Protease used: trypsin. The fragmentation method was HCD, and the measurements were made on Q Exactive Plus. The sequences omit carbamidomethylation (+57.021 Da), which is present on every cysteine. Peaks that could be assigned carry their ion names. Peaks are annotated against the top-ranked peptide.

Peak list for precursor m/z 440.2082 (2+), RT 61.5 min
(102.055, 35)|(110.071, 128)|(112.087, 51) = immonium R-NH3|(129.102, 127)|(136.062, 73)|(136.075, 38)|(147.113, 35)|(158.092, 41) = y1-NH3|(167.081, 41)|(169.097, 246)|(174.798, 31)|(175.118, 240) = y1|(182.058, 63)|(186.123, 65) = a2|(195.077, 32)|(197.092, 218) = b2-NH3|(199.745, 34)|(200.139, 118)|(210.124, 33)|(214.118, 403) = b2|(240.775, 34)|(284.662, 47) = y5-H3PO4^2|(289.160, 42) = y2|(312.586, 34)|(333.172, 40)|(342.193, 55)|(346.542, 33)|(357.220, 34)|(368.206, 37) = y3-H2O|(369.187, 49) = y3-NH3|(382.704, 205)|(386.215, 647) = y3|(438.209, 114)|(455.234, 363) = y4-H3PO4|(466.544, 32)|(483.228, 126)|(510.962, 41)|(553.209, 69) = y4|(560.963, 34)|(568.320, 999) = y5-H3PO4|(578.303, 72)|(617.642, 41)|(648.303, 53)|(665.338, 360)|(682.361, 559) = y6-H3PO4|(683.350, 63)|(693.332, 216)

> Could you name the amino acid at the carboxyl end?
That is arginine (R).

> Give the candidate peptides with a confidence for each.
- VNLS[Phospho]PNR | 99%